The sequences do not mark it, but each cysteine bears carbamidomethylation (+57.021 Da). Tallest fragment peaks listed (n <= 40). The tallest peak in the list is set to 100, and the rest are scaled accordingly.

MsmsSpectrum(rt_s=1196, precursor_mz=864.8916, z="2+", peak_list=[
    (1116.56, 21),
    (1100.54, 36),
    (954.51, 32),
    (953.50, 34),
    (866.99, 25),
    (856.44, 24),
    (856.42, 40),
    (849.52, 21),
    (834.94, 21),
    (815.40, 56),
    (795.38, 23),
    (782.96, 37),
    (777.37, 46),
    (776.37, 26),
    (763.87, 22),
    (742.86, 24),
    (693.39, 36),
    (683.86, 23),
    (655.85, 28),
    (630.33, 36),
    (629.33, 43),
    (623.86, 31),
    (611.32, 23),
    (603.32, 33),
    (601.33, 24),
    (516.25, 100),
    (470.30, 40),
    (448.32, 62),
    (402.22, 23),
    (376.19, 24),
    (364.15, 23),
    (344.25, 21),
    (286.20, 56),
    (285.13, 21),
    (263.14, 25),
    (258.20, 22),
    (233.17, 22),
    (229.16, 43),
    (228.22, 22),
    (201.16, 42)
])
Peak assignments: 448.32 is y4; 953.50 is y8; 1100.54 is y9; 815.40 is y13++; 286.20 is b2; 516.25 is b4; 629.33 is b5; 776.37 is b6; 344.25 is y3-NH3; 655.85 is y11-H2O++; 611.32 is b5-H2O; 258.20 is a2; 601.33 is a5
Match: VWDDIM(+15.99)NDFESTIK
How sure: fairly confident
Lower-ranked matches: none close
Modifications: oxidation on M6
Error: -1.5 ppm
Explained intensity: 40%
Bond coverage: 6 of 13
Source protein: Protein SEY1 (SEY1, Q99287)
Residues: 491-504
Precursor neutral mass: 1727.769 Da

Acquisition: The sample comes from Saccharomyces cerevisiae. Vacuoles isolated from stationary-phase yeast cells; label-free LC-MS/MS acquired on Orbitrap Eclipse and timsTOF Pro for cross-validation. The sample: strain: BY4741; material: isolated vacuoles; genotype: wild type; time: stationary phase. For digestion, trypsin was used. Fragment m/z values are accurate only to about 0.5.